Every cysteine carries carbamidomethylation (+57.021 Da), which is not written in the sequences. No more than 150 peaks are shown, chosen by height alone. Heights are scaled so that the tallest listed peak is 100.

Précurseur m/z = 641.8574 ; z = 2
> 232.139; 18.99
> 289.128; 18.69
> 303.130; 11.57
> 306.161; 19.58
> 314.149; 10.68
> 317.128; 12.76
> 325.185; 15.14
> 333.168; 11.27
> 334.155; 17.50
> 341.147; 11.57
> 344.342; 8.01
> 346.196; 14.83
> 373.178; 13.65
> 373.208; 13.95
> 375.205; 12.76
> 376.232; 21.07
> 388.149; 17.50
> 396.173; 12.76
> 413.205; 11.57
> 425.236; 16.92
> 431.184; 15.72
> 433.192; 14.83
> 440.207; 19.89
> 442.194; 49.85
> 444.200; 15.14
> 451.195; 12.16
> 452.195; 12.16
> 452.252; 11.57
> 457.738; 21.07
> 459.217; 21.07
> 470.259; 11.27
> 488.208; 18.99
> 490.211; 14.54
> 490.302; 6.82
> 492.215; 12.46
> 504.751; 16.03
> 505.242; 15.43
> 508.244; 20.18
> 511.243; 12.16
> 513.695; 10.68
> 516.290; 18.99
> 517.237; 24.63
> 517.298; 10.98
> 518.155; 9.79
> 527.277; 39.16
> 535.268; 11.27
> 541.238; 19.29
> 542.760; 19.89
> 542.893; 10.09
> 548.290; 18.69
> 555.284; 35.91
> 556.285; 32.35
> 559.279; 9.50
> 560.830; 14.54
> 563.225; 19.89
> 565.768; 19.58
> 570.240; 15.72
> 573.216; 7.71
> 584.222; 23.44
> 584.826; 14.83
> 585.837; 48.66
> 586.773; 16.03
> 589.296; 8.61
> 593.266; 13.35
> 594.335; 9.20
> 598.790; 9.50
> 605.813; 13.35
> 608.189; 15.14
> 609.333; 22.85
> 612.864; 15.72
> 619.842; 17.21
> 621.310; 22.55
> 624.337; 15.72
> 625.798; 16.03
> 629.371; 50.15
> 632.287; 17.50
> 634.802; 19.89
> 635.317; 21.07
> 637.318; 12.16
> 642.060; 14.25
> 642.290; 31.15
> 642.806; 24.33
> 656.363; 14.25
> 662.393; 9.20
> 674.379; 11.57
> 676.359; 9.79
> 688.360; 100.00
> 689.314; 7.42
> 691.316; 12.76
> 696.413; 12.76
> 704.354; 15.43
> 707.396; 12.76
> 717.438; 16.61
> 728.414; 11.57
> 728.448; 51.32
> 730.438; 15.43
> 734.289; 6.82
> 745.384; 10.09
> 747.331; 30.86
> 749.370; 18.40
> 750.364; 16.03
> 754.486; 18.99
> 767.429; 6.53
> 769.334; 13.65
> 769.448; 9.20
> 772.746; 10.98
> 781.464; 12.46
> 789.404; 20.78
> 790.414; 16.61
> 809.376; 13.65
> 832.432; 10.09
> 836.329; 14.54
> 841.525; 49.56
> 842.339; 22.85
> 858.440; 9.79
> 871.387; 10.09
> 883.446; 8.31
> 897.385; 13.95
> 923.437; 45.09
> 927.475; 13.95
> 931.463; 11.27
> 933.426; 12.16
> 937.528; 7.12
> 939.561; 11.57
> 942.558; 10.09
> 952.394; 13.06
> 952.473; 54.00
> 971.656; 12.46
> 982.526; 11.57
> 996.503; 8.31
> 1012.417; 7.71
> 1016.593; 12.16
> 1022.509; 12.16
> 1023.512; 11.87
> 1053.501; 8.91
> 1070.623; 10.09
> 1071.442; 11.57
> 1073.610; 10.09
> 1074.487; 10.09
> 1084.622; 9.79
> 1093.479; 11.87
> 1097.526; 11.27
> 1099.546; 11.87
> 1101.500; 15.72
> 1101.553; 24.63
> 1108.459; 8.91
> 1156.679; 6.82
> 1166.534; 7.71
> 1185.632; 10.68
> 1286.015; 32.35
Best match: PDQTLVLVNGAR 0.75; another sequence or form 0.25
Observed mass: 1281.700 Da
Peak identities:
516.290  y5
629.371  y6 +L
728.448  y7 +V
841.525  y8 +L
1070.623  y10 +QT
341.147  b3 +PDQ
442.194  b4 +T
555.284  b5 +L
767.429  b7 +VL
584.826  y11-NH3(2+)
637.318  b6-NH3
517.298  y5 13C

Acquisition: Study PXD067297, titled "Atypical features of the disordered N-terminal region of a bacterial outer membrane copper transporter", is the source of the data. The sample analysed here came from Caulobacter vibrioides NA1000. Conditions of this sample: strain: NA1000; medium: PYE. The digesting enzyme was trypsin. What were the spectra measured on? timsTOF Pro.